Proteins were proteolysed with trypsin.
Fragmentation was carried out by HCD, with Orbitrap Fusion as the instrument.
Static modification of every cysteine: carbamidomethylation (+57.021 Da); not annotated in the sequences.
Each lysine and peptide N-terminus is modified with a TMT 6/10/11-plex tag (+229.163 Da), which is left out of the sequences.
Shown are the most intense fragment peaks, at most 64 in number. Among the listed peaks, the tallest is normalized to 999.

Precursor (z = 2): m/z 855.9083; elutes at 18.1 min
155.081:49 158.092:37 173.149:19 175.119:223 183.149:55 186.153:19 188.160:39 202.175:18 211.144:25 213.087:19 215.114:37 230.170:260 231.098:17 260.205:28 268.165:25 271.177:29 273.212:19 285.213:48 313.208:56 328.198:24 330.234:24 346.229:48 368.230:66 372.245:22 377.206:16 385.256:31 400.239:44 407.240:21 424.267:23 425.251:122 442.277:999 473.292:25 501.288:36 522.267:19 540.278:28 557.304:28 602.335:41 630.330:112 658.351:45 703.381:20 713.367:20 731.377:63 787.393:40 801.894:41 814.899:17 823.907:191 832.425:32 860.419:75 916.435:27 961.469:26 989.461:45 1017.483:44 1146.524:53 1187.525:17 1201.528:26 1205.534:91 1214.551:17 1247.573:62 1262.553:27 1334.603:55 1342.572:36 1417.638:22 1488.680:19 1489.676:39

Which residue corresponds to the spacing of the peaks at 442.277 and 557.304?
Peak-to-peak difference 115.027; matches aspartate (D), residue mass 115.027.

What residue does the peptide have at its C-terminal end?
Arginine (R).

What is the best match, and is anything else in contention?
M(ox)STETEETDGPLR - firm

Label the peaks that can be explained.
| m/z | ion |
|---|---|
| 175.119 | y1+ |
| 385.256 | y3+ |
| 442.277 | y4+ |
| 557.304 | y5+ |
| 658.351 | y6+ |
| 787.393 | y7+ |
| 916.435 | y8+ |
| 1017.483 | y9+ |
| 1146.524 | y10+ |
| 1247.573 | y11+ |
| 1334.603 | y12+ |
| 377.206 | b1+ |
| 158.092 | y1-NH3+ |
| 271.177 | y2-NH3+ |
| 368.230 | y3-NH3+ |
| 424.267 | y4-H2O+ |
| 425.251 | y4-NH3+ |
| 540.278 | y5-NH3+ |
| 400.239 | b2-CH4SO+ |
| 501.288 | b3-CH4SO+ |
| 630.330 | b4-CH4SO+ |
| 731.377 | b5-CH4SO+ |
| 860.419 | b6-CH4SO+ |
| 989.461 | b7-CH4SO+ |
| 1205.534 | b9-CH4SO+ |
| 1262.553 | b10-CH4SO+ |
| 823.907 | parent-CH4SO++ |
| 155.081 | internal GP |
| 183.149 | internal PL-CO |
| 211.144 | internal PL |
| 213.087 | internal TE-H2O |
| 231.098 | internal TE |
| 268.165 | internal GPL |
| 230.170 | intact tag |

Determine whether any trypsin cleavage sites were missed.
Missed sites: 0.